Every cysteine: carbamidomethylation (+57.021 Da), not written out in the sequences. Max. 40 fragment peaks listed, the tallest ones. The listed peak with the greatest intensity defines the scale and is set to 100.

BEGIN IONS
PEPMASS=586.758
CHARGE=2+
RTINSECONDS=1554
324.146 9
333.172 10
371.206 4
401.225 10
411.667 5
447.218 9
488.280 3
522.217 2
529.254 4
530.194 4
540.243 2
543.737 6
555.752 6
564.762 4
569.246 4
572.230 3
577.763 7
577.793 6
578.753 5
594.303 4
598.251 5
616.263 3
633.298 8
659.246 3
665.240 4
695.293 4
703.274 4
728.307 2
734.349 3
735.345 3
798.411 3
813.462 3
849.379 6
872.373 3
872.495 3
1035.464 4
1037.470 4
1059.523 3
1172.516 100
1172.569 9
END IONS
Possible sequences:
* HWDTWNEGK (confident)
Mods: none; Monoisotopic mass: 1171.5047 Da; Explained intensity: 59%; Precursor neutral mass: 1171.501 Da; Order taken from the database: E7-K9
Marked peaks: precursor 1172.516, y3 333.172, y4 447.218, b2 324.146, y5 633.298, precursor-H2O(2+) 577.763, y7 849.379, b6-H2O(2+) 411.667, y8 1035.464, y5-NH3 616.263, y6 734.349, b4-H2O 522.217

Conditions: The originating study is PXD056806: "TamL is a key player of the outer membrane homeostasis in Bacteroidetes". Source organism: Flavobacterium johnsoniae. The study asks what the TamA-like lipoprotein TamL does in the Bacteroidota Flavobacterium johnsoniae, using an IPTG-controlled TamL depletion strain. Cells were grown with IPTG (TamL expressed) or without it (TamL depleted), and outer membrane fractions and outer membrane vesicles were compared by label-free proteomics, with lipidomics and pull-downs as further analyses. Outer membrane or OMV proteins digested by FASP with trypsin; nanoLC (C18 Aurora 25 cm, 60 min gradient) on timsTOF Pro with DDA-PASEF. Sample details: medium: CYE medium. Digestion was done with trypsin. Acquisition instrument: timsTOF Pro.